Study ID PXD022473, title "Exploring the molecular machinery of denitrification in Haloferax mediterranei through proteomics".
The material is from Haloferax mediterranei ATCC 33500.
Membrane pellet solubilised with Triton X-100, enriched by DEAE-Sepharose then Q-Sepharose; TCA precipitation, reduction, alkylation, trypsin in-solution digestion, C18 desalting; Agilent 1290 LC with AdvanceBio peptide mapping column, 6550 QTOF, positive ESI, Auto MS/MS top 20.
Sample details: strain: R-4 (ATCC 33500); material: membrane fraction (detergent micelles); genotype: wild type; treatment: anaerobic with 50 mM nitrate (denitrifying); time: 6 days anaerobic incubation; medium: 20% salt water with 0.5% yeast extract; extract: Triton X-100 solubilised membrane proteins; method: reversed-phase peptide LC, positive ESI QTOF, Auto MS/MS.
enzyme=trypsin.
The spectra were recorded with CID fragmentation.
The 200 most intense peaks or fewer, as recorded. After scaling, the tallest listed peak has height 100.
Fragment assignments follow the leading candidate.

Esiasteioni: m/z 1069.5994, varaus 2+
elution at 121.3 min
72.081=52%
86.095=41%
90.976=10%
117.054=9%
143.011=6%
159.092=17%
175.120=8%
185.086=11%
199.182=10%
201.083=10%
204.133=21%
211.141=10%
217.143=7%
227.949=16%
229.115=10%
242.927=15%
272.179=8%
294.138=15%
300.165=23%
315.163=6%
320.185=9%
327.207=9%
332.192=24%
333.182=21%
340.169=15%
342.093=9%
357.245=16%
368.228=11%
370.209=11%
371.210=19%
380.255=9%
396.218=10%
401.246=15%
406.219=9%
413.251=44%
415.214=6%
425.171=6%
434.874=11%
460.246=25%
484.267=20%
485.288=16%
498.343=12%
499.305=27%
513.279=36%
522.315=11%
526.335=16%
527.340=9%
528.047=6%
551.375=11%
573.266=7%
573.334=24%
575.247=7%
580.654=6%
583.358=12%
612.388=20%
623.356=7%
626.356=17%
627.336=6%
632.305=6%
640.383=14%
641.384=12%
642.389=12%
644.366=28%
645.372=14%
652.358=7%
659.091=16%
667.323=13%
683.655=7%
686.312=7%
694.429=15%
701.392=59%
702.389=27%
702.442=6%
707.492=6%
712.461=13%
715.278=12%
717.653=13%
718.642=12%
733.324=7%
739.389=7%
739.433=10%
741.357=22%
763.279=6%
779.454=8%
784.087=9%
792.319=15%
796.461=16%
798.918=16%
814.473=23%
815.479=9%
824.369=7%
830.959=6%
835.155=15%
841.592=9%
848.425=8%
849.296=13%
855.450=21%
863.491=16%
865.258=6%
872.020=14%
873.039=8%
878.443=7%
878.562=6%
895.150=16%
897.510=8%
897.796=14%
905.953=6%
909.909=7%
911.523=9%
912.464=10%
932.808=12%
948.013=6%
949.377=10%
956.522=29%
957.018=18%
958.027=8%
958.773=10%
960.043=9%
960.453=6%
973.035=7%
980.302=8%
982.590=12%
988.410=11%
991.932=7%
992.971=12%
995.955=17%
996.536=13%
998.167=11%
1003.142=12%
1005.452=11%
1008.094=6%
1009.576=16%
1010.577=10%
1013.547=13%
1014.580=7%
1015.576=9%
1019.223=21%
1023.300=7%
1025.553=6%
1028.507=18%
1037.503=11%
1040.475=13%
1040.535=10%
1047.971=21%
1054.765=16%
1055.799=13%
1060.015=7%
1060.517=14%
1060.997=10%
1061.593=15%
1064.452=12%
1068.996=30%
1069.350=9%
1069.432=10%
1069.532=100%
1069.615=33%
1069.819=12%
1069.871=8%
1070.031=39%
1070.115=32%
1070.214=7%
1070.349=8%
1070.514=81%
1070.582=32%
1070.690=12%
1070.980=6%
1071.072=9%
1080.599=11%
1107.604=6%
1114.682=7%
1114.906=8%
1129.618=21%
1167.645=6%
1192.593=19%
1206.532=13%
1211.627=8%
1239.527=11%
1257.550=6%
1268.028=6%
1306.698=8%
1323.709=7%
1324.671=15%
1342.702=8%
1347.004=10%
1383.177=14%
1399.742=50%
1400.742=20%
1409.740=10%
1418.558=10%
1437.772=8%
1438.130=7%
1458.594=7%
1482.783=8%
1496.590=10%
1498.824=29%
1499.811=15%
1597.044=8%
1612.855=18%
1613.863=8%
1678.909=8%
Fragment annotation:
204.133  y2
332.192  y3
460.246  y4
573.334  y5
644.366  y6
701.392  y7
814.473  y8
1014.580  y10
1129.618  y11
1342.702  y13
1399.742  y14
1498.824  y15
1612.855  y16
956.522  y18++
413.251  b3
526.335  b4
640.383  b5
739.433  b6
796.461  b7
1009.576  b9
1211.627  b11
315.163  y3-NH3
627.336  y6-NH3
948.013  y18-NH3++
623.356  b5-NH3
779.454  b7-NH3
1306.698  b12-H2O
199.182  a2
498.343  a4
370.209  int(LQQ)
415.214  int(VDSL)
513.279  int(WINV)
72.081  imm V
86.095  imm L/I
159.092  imm W
527.340  b4 13C
645.372  y6 13C
702.389  y7 13C
815.479  y8 13C
957.018  y18++ 13C
1010.577  b9 13C
1400.742  y14 13C
1613.863  y16 13C
Suggested sequence: IIWINVGNVDSLIGALQQGK
Confidence: high, 99%
Close rivals: none found
Modifications: none
Precursor error: -2.5 ppm
Share of listed intensity explained: 30%
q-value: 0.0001
Taxon: Haloferax mediterranei
Measured neutral mass: 2137.184 Da